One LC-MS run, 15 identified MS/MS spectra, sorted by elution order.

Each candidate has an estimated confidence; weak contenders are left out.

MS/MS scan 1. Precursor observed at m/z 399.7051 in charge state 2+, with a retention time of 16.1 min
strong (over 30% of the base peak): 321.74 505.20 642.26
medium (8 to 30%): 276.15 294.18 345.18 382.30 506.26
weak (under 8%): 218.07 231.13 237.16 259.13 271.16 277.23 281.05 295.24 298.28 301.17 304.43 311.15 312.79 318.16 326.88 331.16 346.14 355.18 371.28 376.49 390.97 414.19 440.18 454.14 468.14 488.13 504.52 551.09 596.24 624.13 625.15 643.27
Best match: GVHC(+57.02)GLR
Conf.: 99%
Next best: none close
Share of listed intensity explained: 80%
Backbone bonds with an ion: 4 of 6
Protein: Arginine biosynthesis bifunctional protein ArgJ (argJ, P36843)
Residues: 26-32
Organism: Bacillus subtilis
Identified fragments: [(345.18, "y3"), (505.20, "y4"), (642.26, "y5"), (321.74, "y5++"), (371.28, "y6++"), (294.18, "b3"), (488.13, "y4-NH3"), (625.15, "y5-NH3"), (276.15, "b3-H2O"), (506.26, "y4 isotope"), (643.27, "y5 isotope")]

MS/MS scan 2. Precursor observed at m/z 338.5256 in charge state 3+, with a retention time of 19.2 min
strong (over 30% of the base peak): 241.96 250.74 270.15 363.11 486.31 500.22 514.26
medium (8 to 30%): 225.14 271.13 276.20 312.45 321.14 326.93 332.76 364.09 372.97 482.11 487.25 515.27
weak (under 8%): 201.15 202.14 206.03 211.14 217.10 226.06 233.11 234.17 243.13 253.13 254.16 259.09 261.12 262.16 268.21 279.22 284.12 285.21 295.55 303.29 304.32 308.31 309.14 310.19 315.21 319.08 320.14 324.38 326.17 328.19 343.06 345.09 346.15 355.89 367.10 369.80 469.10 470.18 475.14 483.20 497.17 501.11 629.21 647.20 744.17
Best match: RLPFHSTR
Conf.: 99%
Next best: none close
Share of listed intensity explained: 55%
Backbone bonds with an ion: 5 of 7
Protein: Zinc chaperone YciC (yciC, P94400)
Residues: 267-274
Organism: Bacillus subtilis
Identified fragments: [(276.20, "y2"), (363.11, "y3"), (500.22, "y4"), (250.74, "y4++"), (647.20, "y5"), (372.97, "y6++"), (270.15, "b2"), (514.26, "b4"), (326.17, "b5++"), (253.13, "b2-NH3"), (332.76, "p-H2O+++"), (364.09, "y3 isotope"), (501.11, "y4 isotope"), (515.27, "b4 isotope")]

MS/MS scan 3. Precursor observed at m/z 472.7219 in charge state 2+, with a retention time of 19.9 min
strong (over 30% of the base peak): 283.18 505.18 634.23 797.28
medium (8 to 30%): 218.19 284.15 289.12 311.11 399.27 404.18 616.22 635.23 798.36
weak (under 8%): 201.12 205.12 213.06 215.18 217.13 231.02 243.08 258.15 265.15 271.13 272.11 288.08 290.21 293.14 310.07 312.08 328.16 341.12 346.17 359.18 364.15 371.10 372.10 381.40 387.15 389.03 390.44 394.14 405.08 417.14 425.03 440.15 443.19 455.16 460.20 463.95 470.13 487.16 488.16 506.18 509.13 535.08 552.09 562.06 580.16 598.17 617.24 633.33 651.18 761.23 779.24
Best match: FYETDAAK
Conf.: 99%
Next best: none close
Share of listed intensity explained: 73%
Backbone bonds with an ion: 6 of 7
Protein: Stage II sporulation protein Q (spoIIQ, P71044)
Residues: 95-102
Organism: Bacillus subtilis
Identified fragments: [(218.19, "y2"), (289.12, "y3"), (404.18, "y4"), (505.18, "y5"), (634.23, "y6"), (797.28, "y7"), (399.27, "y7++"), (311.11, "b2"), (271.13, "y3-H2O"), (488.16, "y5-NH3"), (616.22, "y6-H2O"), (779.24, "y7-H2O"), (293.14, "b2-H2O"), (283.18, "a2"), (405.08, "y4 isotope"), (506.18, "y5 isotope"), (635.23, "y6 isotope")]

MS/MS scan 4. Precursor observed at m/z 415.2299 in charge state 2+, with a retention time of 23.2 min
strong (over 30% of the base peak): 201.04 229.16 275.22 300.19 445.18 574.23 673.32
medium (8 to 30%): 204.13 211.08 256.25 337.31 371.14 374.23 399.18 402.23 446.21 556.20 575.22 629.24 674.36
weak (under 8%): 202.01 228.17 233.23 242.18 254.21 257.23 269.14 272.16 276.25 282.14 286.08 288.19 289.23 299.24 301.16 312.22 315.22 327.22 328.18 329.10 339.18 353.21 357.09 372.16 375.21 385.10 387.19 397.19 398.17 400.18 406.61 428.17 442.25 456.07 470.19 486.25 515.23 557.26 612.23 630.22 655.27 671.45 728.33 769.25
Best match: AENILNR
Conf.: 90%
Next best: none close
Share of listed intensity explained: 11%
Backbone bonds with an ion: 5 of 6
Protein: Flagellar motor switch protein FliG (fliG, P23448)
Residues: 95-101
Organism: Bacillus subtilis
Identified fragments: [(289.23, "y2"), (402.23, "y3"), (515.23, "y4"), (629.24, "y5"), (201.04, "b2"), (428.17, "b4"), (655.27, "b6"), (630.22, "y5 isotope")]

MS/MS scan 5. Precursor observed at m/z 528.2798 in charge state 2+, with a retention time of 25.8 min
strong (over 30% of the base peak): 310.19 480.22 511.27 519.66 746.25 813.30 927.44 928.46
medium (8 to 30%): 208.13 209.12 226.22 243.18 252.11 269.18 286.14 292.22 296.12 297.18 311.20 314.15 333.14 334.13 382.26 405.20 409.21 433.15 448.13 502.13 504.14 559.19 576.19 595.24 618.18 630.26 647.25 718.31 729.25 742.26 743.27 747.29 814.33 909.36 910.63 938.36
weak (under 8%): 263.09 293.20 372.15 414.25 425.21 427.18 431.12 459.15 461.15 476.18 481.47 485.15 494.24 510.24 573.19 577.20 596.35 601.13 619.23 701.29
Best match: KNAFDAVYK
Conf.: 99%
Next best: none close
Share of listed intensity explained: 61%
Backbone bonds with an ion: 8 of 8
Protein: Oligopeptidase PepF (pepF, O31605)
Residues: 281-289
Organism: Bacillus subtilis
Identified fragments: [(310.19, "y2"), (409.21, "y3"), (480.22, "y4"), (595.24, "y5"), (742.26, "y6"), (813.30, "y7"), (927.44, "y8"), (243.18, "b2"), (314.15, "b3"), (461.15, "b4"), (576.19, "b5"), (647.25, "b6"), (746.25, "b7"), (909.36, "b8"), (296.12, "b3-H2O"), (297.18, "b3-NH3"), (559.19, "b5-NH3"), (630.26, "b6-NH3"), (729.25, "b7-NH3"), (286.14, "a3"), (718.31, "a7"), (519.66, "p-H2O++"), (596.35, "y5 isotope"), (743.27, "y6 isotope"), (747.29, "b7 isotope"), (814.33, "y7 isotope"), (928.46, "y8 isotope")]

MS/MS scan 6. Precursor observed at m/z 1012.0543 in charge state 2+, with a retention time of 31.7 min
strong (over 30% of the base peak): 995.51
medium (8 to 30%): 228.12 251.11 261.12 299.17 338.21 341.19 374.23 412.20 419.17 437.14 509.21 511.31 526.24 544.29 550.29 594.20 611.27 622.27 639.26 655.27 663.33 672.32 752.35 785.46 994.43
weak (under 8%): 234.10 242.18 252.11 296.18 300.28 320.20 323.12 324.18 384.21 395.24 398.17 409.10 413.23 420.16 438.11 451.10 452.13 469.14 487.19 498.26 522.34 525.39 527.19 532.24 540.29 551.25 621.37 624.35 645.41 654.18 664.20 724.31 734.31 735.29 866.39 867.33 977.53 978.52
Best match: LHSVIIKPSPENQEYIR
Conf.: 90%
Next best: none close
Share of listed intensity explained: 17%
Backbone bonds with an ion: 6 of 16
Protein: tRNA uridine 5-carboxymethylaminomethyl modification enzyme MnmG (mnmG, P25812)
Residues: 480-496
Organism: Bacillus subtilis
Identified fragments: [(451.10, "y3"), (251.11, "b2"), (338.21, "b3"), (437.14, "b4"), (550.29, "b5"), (663.33, "b6"), (320.20, "b3-H2O"), (419.17, "b4-H2O"), (532.24, "b5-H2O"), (645.41, "b6-H2O"), (522.34, "a5"), (438.11, "b4 isotope"), (551.25, "b5 isotope"), (664.20, "b6 isotope")]

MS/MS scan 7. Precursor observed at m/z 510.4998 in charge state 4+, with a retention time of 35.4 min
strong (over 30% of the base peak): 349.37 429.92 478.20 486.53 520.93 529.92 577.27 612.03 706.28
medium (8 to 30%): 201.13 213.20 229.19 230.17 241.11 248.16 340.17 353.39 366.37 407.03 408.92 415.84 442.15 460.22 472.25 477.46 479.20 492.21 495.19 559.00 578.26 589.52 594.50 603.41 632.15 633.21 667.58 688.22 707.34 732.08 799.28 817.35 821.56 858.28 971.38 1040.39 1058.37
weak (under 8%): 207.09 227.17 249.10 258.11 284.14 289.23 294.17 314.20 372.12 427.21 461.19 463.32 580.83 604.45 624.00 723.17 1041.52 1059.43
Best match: DLHEHPELSFQEVETTK
Conf.: 99%
Next best: none close
Share of listed intensity explained: 63%
Backbone bonds with an ion: 11 of 16
Protein: N-acetylcysteine deacetylase (scmP, P54955)
Residues: 16-32
Organism: Bacillus subtilis
Identified fragments: [(248.16, "y2"), (478.20, "y4"), (577.27, "y5"), (289.23, "y5++"), (706.28, "y6"), (229.19, "b2"), (495.19, "b4"), (632.15, "b5"), (858.28, "b7"), (429.92, "b7++"), (971.38, "b8"), (486.53, "b8++"), (1058.37, "b9"), (529.92, "b9++"), (603.41, "b10++"), (667.58, "b11++"), (732.08, "b12++"), (460.22, "y4-H2O"), (817.35, "y7-NH3"), (1040.39, "b9-H2O"), (520.93, "b9-H2O++"), (201.13, "a2"), (479.20, "y4 isotope"), (578.26, "y5 isotope"), (633.21, "b5 isotope"), (707.34, "y6 isotope"), (1041.52, "b9-H2O isotope"), (1059.43, "b9 isotope")]

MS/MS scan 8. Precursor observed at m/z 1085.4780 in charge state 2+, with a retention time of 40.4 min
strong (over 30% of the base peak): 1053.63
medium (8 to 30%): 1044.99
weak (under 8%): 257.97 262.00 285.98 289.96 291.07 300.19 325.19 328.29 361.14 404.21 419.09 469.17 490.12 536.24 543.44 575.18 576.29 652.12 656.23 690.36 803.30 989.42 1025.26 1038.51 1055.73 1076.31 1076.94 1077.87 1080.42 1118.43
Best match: TVC(+57.02)EENATM(+15.99)EWIDGNIGSK
Conf.: 90%
Next best: none close
Share of listed intensity explained: 12%
Backbone bonds with an ion: 6 of 18
Protein: Iron-sulfur cluster assembly protein SufB (sufB, O32162)
Residues: 276-294
Organism: Bacillus subtilis
Identified fragments: [(291.07, "y3"), (404.21, "y4"), (575.18, "y6"), (690.36, "y7"), (803.30, "y8"), (989.42, "y9"), (576.29, "y6 isotope")]

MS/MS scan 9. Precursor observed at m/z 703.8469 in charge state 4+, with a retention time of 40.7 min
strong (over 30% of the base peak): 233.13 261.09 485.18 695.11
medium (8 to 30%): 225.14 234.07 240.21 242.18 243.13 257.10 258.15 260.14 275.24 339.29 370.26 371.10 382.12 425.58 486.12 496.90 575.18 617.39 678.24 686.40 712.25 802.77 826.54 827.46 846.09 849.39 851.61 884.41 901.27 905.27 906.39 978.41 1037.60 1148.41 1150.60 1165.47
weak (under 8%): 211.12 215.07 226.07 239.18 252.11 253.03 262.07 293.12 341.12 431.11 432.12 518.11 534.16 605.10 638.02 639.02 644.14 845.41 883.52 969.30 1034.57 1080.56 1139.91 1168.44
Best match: FLEQFDHEDPSTWTTEHNIPLKK
Conf.: 90%
Next best: none close
Share of listed intensity explained: 39%
Backbone bonds with an ion: 9 of 22
Protein: 4-hydroxy-3-methylbut-2-enyl diphosphate reductase (ispH, P54473)
Residues: 283-305
Organism: Bacillus subtilis
Identified fragments: [(275.24, "y2"), (485.18, "y4"), (712.25, "y6"), (849.39, "y7"), (978.41, "y8"), (826.54, "y14++"), (884.41, "y15++"), (1148.41, "y19++"), (851.61, "y21+++"), (261.09, "b2"), (518.11, "b4"), (257.10, "y2-H2O"), (371.10, "y3-NH3"), (233.13, "a2"), (486.12, "y4 isotope")]

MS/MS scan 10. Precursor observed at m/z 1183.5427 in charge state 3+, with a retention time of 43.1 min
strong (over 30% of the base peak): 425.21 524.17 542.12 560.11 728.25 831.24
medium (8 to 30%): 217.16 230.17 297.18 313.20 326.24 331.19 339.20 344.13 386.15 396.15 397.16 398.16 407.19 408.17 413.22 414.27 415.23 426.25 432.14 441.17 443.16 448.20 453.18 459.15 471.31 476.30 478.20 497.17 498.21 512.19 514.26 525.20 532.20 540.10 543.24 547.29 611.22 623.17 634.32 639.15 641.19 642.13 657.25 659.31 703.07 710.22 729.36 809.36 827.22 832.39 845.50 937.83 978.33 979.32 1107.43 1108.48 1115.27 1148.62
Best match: TDGGTGAVSVPIQHASTFHQSSFEEFGAYDYSR
Conf.: 90%
Next best: none close
Share of listed intensity explained: 42%
Backbone bonds with an ion: 8 of 32
Protein: Cystathionine beta-lyase MetC (metC, O31632)
Residues: 19-51
Organism: Bacillus subtilis
Identified fragments: [(425.21, "y3"), (540.10, "y4"), (703.07, "y5"), (831.24, "y7"), (978.33, "y8"), (1107.43, "y9"), (432.14, "b5"), (560.11, "b7"), (542.12, "b7-H2O"), (641.19, "b8-H2O"), (728.25, "b9-H2O"), (426.25, "y3 isotope"), (543.24, "b7-H2O isotope"), (642.13, "b8-H2O isotope"), (729.36, "b9-H2O isotope"), (832.39, "y7 isotope"), (979.32, "y8 isotope"), (1108.48, "y9 isotope")]

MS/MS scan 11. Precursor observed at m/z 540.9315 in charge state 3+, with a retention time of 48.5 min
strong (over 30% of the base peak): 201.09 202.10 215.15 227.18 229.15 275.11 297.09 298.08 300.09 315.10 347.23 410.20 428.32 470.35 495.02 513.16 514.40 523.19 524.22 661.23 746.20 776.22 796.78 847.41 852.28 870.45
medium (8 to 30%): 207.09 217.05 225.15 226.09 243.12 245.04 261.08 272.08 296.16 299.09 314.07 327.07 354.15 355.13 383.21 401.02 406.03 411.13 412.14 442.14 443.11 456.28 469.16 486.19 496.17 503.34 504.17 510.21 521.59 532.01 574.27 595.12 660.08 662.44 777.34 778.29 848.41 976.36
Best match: DVLDAMEADSNISLK
Conf.: 99%
Next best: none close
Share of listed intensity explained: 25%
Backbone bonds with an ion: 9 of 14
Protein: Glycerol kinase (glpK, P18157)
Residues: 389-403
Organism: Bacillus subtilis
Identified fragments: [(347.23, "y3"), (574.27, "y5"), (661.23, "y6"), (776.22, "y7"), (847.41, "y8"), (976.36, "y9"), (215.15, "b2"), (443.11, "b4"), (514.40, "b5"), (243.12, "y2-NH3"), (300.09, "a3"), (777.34, "y7 isotope"), (848.41, "y8 isotope")]

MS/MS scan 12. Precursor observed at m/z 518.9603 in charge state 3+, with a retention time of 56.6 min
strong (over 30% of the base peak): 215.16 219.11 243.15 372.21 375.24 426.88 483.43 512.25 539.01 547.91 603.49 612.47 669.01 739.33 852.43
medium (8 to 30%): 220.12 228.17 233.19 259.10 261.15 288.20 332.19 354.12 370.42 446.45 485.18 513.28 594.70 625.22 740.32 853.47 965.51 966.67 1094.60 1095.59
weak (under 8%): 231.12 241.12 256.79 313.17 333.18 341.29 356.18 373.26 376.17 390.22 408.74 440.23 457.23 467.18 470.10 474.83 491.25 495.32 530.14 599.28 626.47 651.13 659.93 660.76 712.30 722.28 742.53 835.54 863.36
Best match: AFLEELLNIHSLR
Conf.: 99%
Next best: none close
Share of listed intensity explained: 64%
Backbone bonds with an ion: 11 of 12
Protein: 3-dehydroquinate synthase (aroB, P31102)
Residues: 195-207
Organism: Bacillus subtilis
Identified fragments: [(288.20, "y2"), (375.24, "y3"), (512.25, "y4"), (256.79, "y4++"), (313.17, "y5++"), (739.33, "y6"), (370.42, "y6++"), (852.43, "y7"), (426.88, "y7++"), (965.51, "y8"), (483.43, "y8++"), (1094.60, "y9"), (547.91, "y9++"), (612.47, "y10++"), (669.01, "y11++"), (446.45, "y11+++"), (742.53, "y12++"), (219.11, "b2"), (332.19, "b3"), (659.93, "y11-H2O++"), (625.22, "y5 or b11-H2O++"), (376.17, "y3 isotope"), (513.28, "y4 isotope"), (740.32, "y6 isotope"), (853.47, "y7 isotope"), (966.67, "y8 isotope"), (1095.59, "y9 isotope")]

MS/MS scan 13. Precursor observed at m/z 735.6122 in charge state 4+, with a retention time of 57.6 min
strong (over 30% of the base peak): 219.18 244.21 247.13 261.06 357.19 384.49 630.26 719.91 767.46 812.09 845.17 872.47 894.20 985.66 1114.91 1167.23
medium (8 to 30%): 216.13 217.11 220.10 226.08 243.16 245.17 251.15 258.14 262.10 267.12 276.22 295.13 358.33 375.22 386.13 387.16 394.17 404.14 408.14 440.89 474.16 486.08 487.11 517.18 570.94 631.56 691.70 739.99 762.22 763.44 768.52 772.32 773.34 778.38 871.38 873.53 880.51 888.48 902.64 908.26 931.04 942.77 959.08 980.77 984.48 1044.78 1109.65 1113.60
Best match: IM(+15.99)FVTDEEVDRLYGDEMLHLLQEK
Conf.: 95%
Next best: none close
Share of listed intensity explained: 31%
Backbone bonds with an ion: 12 of 23
Protein: 3-dehydroquinate synthase (aroB, P31102)
Residues: 39-62
Organism: Bacillus subtilis
Identified fragments: [(276.22, "y2"), (404.14, "y3"), (517.18, "y4"), (630.26, "y5"), (767.46, "y6"), (384.49, "y6++"), (880.51, "y7"), (440.89, "y7++"), (570.94, "y9++"), (1044.78, "y17++"), (739.99, "y18+++"), (812.09, "y20+++"), (261.06, "b2"), (408.14, "b3"), (258.14, "y2-H2O"), (386.13, "y3-H2O"), (387.16, "y3-NH3"), (768.52, "y6 isotope")]

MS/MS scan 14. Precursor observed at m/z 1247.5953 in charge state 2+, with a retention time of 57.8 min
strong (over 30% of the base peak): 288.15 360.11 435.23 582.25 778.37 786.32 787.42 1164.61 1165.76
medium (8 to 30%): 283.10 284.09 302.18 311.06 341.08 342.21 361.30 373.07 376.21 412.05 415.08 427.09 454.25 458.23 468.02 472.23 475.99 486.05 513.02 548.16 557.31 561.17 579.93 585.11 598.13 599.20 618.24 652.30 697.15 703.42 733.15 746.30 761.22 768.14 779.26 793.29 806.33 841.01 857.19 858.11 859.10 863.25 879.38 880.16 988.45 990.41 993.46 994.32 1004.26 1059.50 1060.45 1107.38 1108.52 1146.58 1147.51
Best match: VSDLGITDPFDMGSAMAPAAADTIK
Conf.: 99%
Next best: none close
Share of listed intensity explained: 21%
Backbone bonds with an ion: 9 of 24
Protein: Stage V sporulation protein AD (spoVAD, P40869)
Residues: 190-214
Organism: Bacillus subtilis
Identified fragments: [(618.24, "y6"), (786.32, "y8"), (988.45, "y10"), (1059.50, "y11"), (1146.58, "y12"), (302.18, "b3"), (415.08, "b4"), (472.23, "b5"), (585.11, "b6"), (458.23, "y4-H2O"), (454.25, "b5-H2O"), (557.31, "a6"), (787.42, "y8 isotope"), (1060.45, "y11 isotope")]

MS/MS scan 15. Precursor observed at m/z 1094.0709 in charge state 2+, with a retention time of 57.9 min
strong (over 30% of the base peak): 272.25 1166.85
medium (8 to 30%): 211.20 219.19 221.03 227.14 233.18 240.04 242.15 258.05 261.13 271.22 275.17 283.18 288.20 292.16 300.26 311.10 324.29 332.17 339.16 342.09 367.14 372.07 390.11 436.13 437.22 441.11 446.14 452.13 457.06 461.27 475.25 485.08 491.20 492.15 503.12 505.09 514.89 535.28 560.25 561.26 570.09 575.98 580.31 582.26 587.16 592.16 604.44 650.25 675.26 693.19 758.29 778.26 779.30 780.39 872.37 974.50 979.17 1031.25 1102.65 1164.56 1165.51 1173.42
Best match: EYPLILGIDAAGTVVSSNDPR
Conf.: 90%
Next best: none close
Share of listed intensity explained: 25%
Backbone bonds with an ion: 7 of 20
Protein: Putative quinone oxidoreductase YhfP (yhfP, O07615)
Residues: 60-80
Organism: Bacillus subtilis
Identified fragments: [(272.25, "y2"), (675.26, "y6"), (974.50, "y9"), (1102.65, "y11"), (1173.42, "y12"), (390.11, "b3"), (503.12, "b4"), (275.17, "b2-H2O"), (372.07, "b3-H2O"), (485.08, "b4-H2O"), (475.25, "a4")]

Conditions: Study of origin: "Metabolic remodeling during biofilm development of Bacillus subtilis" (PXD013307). The origin of the sample is Bacillus subtilis subsp. subtilis NCIB 3610 = ATCC 6051 = DSM 10. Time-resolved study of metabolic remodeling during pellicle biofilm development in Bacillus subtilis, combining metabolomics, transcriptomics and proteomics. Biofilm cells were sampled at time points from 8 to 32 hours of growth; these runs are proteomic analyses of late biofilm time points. Conditions of this sample: strain: NCIB 3610; material: pellicle biofilm cells; time: 32 h. Digestion protease: trypsin. Fragmentation used: HCD. The fragment scans are low resolution (about ±0.5 m/z).